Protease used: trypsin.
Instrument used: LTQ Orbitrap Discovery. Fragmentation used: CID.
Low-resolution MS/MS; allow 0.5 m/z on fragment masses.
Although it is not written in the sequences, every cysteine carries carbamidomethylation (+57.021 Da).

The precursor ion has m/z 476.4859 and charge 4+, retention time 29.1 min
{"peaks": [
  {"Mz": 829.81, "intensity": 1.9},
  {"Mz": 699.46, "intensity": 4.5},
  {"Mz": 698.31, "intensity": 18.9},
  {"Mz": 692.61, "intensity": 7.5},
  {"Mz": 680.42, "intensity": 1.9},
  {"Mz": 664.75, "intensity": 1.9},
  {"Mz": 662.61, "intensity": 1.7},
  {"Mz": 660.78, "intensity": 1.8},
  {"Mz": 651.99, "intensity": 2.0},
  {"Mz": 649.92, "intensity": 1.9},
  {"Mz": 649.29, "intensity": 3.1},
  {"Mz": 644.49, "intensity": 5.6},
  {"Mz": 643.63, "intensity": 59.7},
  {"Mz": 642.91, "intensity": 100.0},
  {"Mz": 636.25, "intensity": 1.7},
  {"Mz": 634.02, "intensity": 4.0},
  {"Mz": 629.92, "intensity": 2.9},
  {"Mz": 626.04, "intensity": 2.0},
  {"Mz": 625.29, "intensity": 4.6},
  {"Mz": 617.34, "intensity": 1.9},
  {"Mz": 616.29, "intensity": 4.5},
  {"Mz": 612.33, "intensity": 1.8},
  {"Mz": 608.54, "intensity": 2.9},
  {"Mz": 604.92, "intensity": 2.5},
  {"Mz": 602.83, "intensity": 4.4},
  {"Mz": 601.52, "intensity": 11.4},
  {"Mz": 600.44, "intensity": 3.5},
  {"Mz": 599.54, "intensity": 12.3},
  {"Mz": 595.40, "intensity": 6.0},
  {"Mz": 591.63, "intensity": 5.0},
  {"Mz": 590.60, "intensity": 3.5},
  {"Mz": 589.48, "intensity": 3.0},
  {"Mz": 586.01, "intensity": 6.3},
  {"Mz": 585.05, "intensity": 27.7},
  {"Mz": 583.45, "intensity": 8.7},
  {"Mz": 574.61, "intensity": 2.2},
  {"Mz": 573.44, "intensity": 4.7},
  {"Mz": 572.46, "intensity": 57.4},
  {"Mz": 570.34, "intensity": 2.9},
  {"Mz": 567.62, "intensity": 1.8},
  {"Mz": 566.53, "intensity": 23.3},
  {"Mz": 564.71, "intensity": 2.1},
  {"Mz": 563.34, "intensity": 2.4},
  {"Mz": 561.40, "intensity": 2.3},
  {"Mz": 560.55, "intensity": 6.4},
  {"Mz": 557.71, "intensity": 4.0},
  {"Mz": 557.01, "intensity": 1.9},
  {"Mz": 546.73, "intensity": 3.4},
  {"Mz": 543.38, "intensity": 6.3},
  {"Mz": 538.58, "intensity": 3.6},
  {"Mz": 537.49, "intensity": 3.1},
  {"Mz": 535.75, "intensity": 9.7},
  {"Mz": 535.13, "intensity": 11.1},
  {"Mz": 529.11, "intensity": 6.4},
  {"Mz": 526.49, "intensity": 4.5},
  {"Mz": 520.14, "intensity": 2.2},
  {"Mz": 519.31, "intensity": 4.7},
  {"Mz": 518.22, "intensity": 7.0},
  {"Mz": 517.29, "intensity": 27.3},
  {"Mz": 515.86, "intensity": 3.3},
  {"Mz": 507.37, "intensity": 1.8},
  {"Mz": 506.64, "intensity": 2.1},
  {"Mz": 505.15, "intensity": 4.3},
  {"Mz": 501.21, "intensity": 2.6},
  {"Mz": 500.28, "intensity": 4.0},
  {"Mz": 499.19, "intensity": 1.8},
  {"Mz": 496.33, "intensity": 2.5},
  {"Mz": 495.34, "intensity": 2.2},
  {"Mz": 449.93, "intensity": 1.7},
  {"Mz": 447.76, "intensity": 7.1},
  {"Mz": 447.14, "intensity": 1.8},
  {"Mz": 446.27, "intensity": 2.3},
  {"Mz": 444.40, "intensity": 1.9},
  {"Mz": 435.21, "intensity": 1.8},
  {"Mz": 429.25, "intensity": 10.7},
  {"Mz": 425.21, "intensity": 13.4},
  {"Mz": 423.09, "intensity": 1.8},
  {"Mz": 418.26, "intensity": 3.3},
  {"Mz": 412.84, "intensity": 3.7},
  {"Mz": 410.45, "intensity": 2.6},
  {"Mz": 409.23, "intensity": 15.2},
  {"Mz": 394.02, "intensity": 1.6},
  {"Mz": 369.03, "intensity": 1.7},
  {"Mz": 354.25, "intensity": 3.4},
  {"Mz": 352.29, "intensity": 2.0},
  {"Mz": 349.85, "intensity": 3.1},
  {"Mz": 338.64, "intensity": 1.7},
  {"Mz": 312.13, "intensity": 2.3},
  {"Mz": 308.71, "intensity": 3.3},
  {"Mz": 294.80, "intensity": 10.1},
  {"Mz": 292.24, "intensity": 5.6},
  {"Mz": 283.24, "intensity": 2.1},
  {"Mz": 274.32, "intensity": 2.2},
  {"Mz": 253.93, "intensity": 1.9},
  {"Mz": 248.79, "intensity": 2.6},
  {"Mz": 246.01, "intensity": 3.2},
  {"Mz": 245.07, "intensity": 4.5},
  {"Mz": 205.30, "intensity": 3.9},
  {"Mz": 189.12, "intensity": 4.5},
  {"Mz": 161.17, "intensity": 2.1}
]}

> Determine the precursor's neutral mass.
M = (m/z − 1.00728) × 4 = 1901.914 Da.

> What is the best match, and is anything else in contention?
TSSDTAKVTNSLDSSPHR (confidence 99%)

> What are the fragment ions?
m/z 572.46: y16+++
m/z 698.31: y6+
m/z 409.23: y3+
m/z 601.52: y17+++
m/z 583.45: y5+
m/z 699.46: y6+ M+1
m/z 189.12: b2+
m/z 496.33: y4+
m/z 563.34: b6+
m/z 312.13: y2+

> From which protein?
Ryanodine receptor 2 (Ryr2, E9Q401), residues 4535 to 4552.

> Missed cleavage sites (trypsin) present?
Yes, 1; the enzyme did not cut after K7.

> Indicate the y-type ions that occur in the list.
y2, y3, y4, y5, y6, y16 and y17.